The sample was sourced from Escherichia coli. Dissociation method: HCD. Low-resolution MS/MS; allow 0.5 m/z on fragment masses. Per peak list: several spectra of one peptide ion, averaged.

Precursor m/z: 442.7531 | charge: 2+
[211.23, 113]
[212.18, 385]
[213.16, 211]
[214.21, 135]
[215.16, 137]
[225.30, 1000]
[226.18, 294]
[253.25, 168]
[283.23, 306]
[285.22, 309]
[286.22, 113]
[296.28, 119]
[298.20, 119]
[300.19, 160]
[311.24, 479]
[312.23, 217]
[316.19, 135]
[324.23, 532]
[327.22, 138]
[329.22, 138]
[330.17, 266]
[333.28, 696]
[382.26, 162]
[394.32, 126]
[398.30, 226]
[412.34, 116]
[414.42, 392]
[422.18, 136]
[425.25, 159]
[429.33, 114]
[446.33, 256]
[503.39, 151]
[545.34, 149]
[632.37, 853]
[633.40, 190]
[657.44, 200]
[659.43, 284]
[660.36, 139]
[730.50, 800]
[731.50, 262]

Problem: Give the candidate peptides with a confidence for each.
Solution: GPANVLWK, 0.99

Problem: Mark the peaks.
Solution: y2+ at 333.28 | y3+ at 446.33 | y4+ at 545.34 | y5+ at 659.43 | y6+ at 730.50 | y7++ at 414.42 | b3+ at 226.18 | y2-NH3+ at 316.19 | y3-NH3+ at 429.33 | b5-NH3+ at 422.18 | y5+ isotope at 660.36 | y6+ isotope at 731.50

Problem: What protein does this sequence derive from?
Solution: Penicillin-binding protein 1A (mrcA, P02918), residues 318 to 325.

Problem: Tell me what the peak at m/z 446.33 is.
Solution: m/z 446.33 is due to y3+, that is, the last 3 residues (LWK), charge 1+.

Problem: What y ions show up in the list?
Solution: y2, y3, y4, y5, y6 and y7.

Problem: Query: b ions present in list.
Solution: b3.